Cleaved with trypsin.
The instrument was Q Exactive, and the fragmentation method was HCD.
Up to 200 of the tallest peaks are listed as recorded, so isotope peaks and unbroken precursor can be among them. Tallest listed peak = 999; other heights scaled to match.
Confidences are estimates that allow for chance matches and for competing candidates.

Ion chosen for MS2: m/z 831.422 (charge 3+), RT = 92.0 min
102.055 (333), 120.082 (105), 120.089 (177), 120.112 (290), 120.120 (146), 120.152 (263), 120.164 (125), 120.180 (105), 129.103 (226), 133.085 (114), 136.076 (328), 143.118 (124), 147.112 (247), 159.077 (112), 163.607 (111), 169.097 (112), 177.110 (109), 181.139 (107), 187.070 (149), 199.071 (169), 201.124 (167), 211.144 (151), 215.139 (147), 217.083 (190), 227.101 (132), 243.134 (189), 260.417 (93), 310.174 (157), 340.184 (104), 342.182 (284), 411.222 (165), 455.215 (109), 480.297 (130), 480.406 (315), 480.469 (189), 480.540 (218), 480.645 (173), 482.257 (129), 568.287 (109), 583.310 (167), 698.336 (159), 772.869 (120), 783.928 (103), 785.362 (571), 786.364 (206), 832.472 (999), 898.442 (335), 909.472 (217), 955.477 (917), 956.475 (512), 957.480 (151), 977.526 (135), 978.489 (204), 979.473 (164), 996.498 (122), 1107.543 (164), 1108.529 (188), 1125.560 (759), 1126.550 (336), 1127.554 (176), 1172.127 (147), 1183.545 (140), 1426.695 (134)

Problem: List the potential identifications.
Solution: MPIPELDLSELEGLGLSDTATYK
Probability correct: 99%

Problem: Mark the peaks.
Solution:
102.055,immonium E
129.103,y1-H2O
136.076,immonium Y
147.112,y1
159.077,int(EG-CO)
187.070,int(EG)
199.071,int(SE-H2O)
201.124,int(LS)
211.144,int(PI)
215.139,int(EL-CO)
217.083,int(SE)
227.101,int(PE)
243.134,int(EL)
310.174,y2
340.184,int(IPE)
342.182,b3
411.222,y3
455.215,int(PELD)
482.257,y4
568.287,b5
583.310,y5
698.336,y6
785.362,y7
786.364,y7+i
898.442,y8
909.472,b8
955.477,y9
956.475,y9+i
957.480,y9+2i
978.489,b9-H2O
996.498,b9
1107.543,b10-H2O
1108.529,y11-NH3
1125.560,b10

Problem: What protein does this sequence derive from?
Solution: Protein AF1q (MLLT11, Q13015), residues 17 to 39.

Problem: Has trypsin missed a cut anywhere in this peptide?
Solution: None.

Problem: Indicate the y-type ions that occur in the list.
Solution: y1, y2, y3, y4, y5, y6, y7, y8 and y9.